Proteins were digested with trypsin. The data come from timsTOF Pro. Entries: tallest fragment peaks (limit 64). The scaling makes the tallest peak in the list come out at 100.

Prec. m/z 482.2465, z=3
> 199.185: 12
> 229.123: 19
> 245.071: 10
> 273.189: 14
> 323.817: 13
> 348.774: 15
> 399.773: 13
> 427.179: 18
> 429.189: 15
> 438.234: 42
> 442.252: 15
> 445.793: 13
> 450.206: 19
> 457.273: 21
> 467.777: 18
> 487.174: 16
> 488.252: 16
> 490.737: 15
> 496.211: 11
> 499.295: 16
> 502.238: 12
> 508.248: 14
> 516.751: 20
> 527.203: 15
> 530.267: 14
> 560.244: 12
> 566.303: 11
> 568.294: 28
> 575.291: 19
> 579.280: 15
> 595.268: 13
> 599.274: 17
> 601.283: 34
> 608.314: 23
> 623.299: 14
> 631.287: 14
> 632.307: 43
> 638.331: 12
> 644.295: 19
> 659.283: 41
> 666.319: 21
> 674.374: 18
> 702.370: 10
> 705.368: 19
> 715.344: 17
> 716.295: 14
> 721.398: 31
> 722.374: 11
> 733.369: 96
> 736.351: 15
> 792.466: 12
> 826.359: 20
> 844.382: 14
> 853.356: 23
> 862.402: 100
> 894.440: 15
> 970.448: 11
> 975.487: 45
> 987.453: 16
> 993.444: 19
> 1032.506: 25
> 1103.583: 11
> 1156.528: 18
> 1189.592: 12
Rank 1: LIDAGLETGHAYGK
Certainty: 0.99
Mods: none; Monoisotopic mass: 1443.7358 Da; Precursor error: -12.5 ppm; Matched intensity: 38%; Cleavages seen: 7 of 13
Identified fragments: y4 at 438.234; y5 at 575.291; y6 at 632.307; y7 at 733.369; y8 at 862.402; y9 at 975.487; y9++ at 488.252; y10 at 1032.506; y10++ at 516.751; y7-H2O at 715.344; y8-H2O at 844.382; y10-NH3++ at 508.248; y12-NH3++ at 601.283; internal-GHAY at 429.189